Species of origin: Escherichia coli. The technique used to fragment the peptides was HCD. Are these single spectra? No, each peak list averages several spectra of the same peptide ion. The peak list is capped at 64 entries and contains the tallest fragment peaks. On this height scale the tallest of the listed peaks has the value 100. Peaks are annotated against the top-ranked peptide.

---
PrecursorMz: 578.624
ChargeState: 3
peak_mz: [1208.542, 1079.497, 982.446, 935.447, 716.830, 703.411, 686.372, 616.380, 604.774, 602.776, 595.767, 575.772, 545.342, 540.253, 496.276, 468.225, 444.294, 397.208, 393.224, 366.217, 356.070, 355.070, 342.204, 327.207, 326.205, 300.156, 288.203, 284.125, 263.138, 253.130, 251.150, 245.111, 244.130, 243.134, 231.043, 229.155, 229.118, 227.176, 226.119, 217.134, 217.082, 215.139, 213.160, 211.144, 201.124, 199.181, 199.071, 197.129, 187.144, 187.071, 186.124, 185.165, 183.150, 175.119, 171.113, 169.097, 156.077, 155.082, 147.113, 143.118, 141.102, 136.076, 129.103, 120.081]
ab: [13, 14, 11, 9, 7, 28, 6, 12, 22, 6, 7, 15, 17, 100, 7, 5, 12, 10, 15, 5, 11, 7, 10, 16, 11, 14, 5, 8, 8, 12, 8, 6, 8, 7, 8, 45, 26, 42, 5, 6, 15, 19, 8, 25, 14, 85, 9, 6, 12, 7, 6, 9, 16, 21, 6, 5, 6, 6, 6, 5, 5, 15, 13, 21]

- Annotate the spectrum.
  {"y1": 175.119, "a2": 199.181, "b2": 227.176, "internal DAP": 284.125, "y2": 288.203, "internal LDA": 300.156, "internal LLD": 342.204, "internal LDAP": 397.208, "y4": 444.294, "y5": 545.342, "y9-H2O++": 595.767, "y9++": 604.774, "y6": 616.380, "y7": 703.411, "y9": 1208.542}

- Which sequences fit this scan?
  ILLDAPC(+305.07)SATGVIR (prob. 99%)

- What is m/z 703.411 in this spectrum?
  That's y7 at m/z 703.411, in other words the last 7 residues (SATGVIR), charge 1+.

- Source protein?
  Ribosomal RNA small subunit methyltransferase B (rsmB, P36929), residues 319 to 332.